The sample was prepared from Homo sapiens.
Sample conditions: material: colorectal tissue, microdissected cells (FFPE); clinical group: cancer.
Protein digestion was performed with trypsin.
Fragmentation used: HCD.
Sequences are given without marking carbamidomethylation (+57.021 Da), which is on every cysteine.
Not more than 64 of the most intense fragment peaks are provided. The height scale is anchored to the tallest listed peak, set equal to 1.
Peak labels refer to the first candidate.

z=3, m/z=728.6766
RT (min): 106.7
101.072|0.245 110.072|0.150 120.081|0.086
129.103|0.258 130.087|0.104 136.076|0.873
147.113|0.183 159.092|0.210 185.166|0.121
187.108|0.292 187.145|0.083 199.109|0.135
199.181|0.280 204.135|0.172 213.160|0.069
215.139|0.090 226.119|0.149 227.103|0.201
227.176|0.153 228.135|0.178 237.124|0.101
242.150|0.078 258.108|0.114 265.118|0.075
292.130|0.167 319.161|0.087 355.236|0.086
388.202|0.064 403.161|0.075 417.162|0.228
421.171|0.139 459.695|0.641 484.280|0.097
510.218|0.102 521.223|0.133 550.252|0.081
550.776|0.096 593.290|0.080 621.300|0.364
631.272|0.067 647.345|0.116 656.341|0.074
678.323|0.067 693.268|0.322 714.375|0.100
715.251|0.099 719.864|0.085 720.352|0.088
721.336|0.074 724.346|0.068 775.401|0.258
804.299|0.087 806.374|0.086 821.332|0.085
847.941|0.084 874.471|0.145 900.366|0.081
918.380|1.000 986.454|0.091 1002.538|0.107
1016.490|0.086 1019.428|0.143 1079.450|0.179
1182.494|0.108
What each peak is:
y9: 918.380
imm. Y: 136.076
y9(2+): 459.695
y7: 693.268
y2-NH3: 187.108
a2: 199.181
y1-H2O: 129.103
b6: 775.401
imm. Q: 101.072
y4-NH3: 417.162
y1: 147.113
int. QV: 228.135
y2: 204.135
int. YQ: 292.130
b2: 227.176
int. PQ: 226.119
b7: 874.471
y10: 1019.428
int. QEY: 421.171
int. TP: 199.109
y5: 521.223
b5: 647.345
int. QE: 258.108
y11: 1182.494
b8: 1002.538
y1-NH3: 130.087
y10(2+): 510.218
int. YT-CO: 237.124
b4: 484.280
y3: 319.161
y8-NH3: 804.299
b3: 355.236
y8: 821.332
y9-H2O: 900.366
int. LQ: 242.150
int. QEY-H2O: 403.161
int. YT: 265.118
Candidates:
#1 ILQEYQVQYTPQGDSDN(deam)GK (99%)
Modified residues: deamidation on N17
Monoisotopic mass: 2183.0019 Da
Cleavages seen: 15 of 18
Protein: Glutaminase kidney isoform, mitochondrial (GLS, O94925)
Protein positions: 638-656
Protein's organism: Homo sapiens